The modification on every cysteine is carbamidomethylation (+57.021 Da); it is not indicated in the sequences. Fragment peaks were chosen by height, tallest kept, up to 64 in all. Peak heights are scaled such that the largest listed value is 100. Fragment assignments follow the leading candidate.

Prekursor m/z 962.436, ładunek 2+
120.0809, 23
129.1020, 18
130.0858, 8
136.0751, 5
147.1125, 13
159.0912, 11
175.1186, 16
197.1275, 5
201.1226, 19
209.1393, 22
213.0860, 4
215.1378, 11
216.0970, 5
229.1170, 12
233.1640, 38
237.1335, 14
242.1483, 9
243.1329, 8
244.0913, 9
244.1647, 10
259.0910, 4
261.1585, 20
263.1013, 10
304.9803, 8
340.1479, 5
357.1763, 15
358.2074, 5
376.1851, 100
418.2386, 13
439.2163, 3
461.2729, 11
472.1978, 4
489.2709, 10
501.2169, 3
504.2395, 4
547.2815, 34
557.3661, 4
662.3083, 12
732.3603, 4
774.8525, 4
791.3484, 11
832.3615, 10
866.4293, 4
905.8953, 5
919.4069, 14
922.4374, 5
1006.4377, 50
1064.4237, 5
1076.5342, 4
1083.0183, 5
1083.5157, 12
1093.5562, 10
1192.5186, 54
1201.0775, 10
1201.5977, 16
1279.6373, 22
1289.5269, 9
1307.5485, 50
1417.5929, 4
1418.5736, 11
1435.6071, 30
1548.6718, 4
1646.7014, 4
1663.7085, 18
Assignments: 147.1125 y1, 418.2386 y3, 547.2815 y4, 662.3083 y5, 791.3484 y6, 919.4069 y7, 1006.4377 y8, 1192.5186 y9, 1307.5485 y10, 1435.6071 y11, 1548.6718 y12, 774.8525 y12^2, 1663.7085 y13, 832.3615 y13^2, 905.8953 y14^2, 261.1585 b2, 376.1851 b3, 489.2709 b4, 732.3603 b6, 129.1020 y1-H2O, 130.0858 y1-NH3, 1289.5269 y10-H2O, 1417.5929 y11-H2O, 1418.5736 y11-NH3, 1646.7014 y13-NH3, 233.1640 a2, 461.2729 a4, 201.1226 internal DL-CO, 216.0970 internal SQ, 229.1170 internal DL, 242.1483 internal LQ, 244.0913 internal QD, 263.1013 internal FD, 357.1763 internal DLQ, 504.2395 internal FDLQ, 120.0809 immonium F, 159.0912 immonium W
Leading candidate: IFDLQDWSQEDERDK - 99%
Mods: none
Calculated monoisotopic mass: 1922.8646 Da
Explained intensity: 75%
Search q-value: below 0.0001
Organism: Mus musculus
Measured neutral mass: 1922.857 Da
Probably co-isolated: ETTNSIWNIEEHINPK [z=2] - 244.1647 y2, 358.2074 y3, 866.4293 y7, 1093.5562 y9, 1279.6373 y10

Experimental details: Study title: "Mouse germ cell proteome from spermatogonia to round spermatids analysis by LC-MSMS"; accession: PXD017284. Organism(s): Mus musculus. The sample: material: male germ cells; time: round spermatids; fraction: fraction 1. Enzymatic digestion was performed using trypsin. Precursors were fragmented using HCD; instrument: Q Exactive HF.